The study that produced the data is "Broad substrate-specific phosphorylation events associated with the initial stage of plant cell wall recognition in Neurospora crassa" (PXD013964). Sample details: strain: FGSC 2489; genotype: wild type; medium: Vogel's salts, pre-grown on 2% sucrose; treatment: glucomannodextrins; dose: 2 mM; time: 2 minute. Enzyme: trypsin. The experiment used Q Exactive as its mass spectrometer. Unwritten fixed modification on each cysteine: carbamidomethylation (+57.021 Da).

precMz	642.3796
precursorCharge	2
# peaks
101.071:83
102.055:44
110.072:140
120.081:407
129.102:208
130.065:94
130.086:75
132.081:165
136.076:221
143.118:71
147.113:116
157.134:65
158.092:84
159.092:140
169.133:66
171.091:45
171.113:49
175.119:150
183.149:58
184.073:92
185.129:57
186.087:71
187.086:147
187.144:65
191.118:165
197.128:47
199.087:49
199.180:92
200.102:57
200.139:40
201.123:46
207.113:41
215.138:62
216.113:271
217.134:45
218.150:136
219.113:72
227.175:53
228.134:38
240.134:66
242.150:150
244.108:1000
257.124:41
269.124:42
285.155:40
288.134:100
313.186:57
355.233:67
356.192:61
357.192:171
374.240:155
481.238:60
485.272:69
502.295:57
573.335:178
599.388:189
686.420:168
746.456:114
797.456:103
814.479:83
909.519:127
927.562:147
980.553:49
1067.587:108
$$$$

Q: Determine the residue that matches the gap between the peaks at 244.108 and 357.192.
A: Gap: 113.084 | Match: leucine or isoleucine (L/I) | Residue mass: 113.084

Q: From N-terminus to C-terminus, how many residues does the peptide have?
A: 12 residues in total.

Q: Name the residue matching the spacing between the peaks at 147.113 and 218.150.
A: The residue matching the gap of 71.037 is alanine (A), residue mass 71.037.

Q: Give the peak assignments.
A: immonium Q (101.07); y1-H2O (129.10); y1-NH3 (130.09); y1 (147.11); immonium W (159.09); y2-H2O (200.14); y2-NH3 (201.12); a2 (216.11); y2 (218.15); int. GVA (228.13); b2 (244.11); int. AQG (257.12); int. QGV (285.16); int. QLA (313.19); int. ILQ (355.23); int. AQGV (356.19); b3 (357.19); y4 (374.24); y5-NH3 (485.27); y5 (502.30); y6 (573.34); y7 (686.42); y8-NH3 (797.46); y8 (814.48); y9 (927.56)

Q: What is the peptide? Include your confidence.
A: GWILQLAQGVAK (prob. 99%)

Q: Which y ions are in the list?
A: y1, y2, y4, y5, y6, y7, y8 and y9.